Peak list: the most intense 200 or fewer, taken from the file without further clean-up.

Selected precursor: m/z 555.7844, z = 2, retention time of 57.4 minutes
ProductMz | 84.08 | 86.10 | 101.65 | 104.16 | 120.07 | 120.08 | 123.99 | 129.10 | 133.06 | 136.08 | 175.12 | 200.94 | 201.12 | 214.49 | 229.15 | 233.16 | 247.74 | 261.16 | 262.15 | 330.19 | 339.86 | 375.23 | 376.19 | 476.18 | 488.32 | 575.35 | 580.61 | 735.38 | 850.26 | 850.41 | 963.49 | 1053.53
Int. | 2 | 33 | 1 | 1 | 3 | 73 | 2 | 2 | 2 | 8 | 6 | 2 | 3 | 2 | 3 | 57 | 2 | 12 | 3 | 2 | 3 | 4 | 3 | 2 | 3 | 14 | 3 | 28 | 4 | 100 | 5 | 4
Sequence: FLDC[+57.0215]SLLSR [very high]
Molecular formula: C48H79N13O15S; Monoisotopic mass: 1109.5539 Da; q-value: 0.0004; Order not shown by the fragments: none
Ion assignments: imm(L/I) 86.10 | imm(F) 120.08 | y1 175.12 | internal SL 201.12 | a2 233.16 | b2 261.16 | y2 262.15 | y3 375.23 | b3 376.19 | internal LDC[+57.0215]S 476.18 | y4 488.32 | y5 575.35 | y6 735.38 | y7 850.41 | y8 963.49

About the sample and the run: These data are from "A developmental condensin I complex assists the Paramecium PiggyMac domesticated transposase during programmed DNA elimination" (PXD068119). The sample was prepared from Paramecium tetraurelia. Digest: trypsin. The instrument in this experiment was timsTOF Pro 2.